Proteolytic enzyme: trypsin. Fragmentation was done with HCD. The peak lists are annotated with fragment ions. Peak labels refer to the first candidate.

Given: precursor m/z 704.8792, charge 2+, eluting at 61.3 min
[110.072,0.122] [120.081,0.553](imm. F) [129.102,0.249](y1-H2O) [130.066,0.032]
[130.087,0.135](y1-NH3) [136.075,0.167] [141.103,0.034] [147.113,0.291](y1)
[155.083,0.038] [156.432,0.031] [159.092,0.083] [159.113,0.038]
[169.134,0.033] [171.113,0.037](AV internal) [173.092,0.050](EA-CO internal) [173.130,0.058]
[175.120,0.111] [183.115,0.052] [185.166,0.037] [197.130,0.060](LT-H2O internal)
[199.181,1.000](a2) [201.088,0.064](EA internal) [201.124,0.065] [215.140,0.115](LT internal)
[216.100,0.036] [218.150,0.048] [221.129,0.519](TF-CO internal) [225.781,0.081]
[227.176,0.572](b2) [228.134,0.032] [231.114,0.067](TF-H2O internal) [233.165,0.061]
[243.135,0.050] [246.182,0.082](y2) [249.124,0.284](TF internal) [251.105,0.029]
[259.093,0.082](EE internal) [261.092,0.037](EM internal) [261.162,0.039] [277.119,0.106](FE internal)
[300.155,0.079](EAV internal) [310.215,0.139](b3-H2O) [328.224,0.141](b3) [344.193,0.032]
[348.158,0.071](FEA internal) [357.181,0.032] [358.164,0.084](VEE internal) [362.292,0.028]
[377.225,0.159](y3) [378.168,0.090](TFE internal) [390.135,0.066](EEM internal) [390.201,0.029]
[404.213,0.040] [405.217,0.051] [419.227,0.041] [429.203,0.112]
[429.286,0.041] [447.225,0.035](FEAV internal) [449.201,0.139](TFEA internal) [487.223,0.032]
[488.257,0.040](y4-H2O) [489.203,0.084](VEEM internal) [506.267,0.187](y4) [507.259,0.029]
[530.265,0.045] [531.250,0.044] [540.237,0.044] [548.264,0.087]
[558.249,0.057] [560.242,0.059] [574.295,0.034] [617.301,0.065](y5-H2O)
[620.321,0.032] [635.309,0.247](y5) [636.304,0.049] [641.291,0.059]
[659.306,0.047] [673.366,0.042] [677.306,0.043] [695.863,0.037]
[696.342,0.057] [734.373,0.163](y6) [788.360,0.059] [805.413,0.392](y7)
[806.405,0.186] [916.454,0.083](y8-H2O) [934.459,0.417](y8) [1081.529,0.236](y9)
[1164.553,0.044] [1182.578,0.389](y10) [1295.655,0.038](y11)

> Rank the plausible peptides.
1) LLTFEAVEEMVK	90%

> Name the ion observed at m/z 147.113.
Identity of m/z 147.113: y1 - the last residue (K), charge 1+.

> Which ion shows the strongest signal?
The identity of the m/z 199.181 peak is a2: the first 2 residues (LL), charge 1+, minus CO.

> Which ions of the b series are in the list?
b2 and b3.

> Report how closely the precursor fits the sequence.
By calculation the m/z is 704.8733, which means an error of +8.4 ppm.